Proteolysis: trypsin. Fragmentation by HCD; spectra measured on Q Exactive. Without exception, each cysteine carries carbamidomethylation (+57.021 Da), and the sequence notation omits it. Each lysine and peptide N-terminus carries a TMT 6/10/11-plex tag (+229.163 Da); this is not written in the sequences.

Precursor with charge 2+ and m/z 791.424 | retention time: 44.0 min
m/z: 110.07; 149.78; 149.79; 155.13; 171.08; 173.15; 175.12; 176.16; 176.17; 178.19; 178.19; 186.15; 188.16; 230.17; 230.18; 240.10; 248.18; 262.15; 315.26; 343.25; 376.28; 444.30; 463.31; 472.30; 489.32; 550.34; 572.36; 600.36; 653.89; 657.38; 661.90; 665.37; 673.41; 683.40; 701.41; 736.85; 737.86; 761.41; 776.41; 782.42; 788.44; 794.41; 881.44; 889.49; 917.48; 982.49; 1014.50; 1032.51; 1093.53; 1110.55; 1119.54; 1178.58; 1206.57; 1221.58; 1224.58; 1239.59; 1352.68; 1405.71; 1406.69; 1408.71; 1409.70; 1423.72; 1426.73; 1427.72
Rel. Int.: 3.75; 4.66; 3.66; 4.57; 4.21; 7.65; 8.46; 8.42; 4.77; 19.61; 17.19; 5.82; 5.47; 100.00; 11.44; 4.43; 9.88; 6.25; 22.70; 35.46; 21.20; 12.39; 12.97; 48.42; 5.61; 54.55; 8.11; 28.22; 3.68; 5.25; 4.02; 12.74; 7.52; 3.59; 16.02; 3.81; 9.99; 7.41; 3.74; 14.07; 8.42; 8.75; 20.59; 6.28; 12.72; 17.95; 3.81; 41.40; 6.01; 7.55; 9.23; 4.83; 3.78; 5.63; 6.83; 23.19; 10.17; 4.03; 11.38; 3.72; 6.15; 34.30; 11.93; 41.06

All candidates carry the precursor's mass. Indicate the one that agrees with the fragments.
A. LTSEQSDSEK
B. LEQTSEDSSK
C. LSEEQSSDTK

Option B.

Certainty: confident
Assignments: {"cleaved tag": 230.17, "y3": 550.34, "b2": 472.30, "b7": 1032.51, "b1": 343.25, "b3": 600.36, "y9": 1239.59, "a1": 315.26, "y1": 376.28, "y6": 881.44, "y7": 982.49, "b4": 701.41, "prec-H2O++": 782.42, "y2": 463.31, "y4": 665.37, "b6": 917.48, "a2": 444.30, "b8": 1119.54, "y5": 794.41, "b5": 788.44, "a3": 572.36, "y8": 1110.55, "a4": 673.41, "a6": 889.49, "y8-NH3": 1093.53, "y9-H2O": 1221.58, "a9": 1178.58, "b7-H2O": 1014.50, "b9": 1206.57, "b4-H2O": 683.40}